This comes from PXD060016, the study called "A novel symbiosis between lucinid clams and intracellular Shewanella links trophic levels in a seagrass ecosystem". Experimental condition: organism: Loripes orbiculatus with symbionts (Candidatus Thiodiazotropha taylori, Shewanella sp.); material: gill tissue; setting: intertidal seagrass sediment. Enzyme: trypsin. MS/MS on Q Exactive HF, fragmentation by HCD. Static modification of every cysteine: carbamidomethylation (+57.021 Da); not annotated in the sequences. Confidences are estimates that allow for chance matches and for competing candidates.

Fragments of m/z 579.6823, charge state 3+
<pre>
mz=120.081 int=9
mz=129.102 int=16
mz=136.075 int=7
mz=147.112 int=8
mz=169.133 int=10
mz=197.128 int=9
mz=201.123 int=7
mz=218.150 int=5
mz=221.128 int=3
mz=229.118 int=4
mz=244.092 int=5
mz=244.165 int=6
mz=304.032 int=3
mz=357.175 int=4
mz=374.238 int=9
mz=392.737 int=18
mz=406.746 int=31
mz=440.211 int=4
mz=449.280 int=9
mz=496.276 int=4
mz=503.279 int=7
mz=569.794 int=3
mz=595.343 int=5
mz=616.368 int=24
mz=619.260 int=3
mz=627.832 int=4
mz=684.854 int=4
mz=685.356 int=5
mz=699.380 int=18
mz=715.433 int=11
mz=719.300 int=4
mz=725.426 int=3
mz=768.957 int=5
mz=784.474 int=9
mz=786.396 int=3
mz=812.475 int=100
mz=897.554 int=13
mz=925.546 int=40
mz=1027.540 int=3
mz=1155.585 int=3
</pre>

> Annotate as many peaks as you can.
147.11,y1 +K
218.15,y2 +A
374.24,y4 +GV
503.28,y5 +E
616.37,y6 +L
715.43,y7 +V
406.75,y8++ +P
768.96,y14++
201.12,b2 +IS
699.38,b6
925.55,b8 +LL
129.10,y1-H2O
897.55,a8
169.13,internal-PV-CO
197.13,internal-PV
229.12,internal-DL
357.18,internal-EGVA
496.28,internal-PVLEG
595.34,internal-PVLEGV

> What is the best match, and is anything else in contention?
{"ISNIRDLLPVLEGVAK": "99%"}

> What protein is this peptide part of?
Chaperonin GroEL (groL, A0A9E4NKE4, Candidatus Thiodiazotropha), residues 227 to 242.

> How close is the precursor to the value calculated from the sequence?
Referenced to the computed m/z of 579.6805, the error is +3.1 ppm.

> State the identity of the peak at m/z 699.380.
That peak, m/z 699.380, is b6: the first 6 residues (ISNIRD), charge 1+.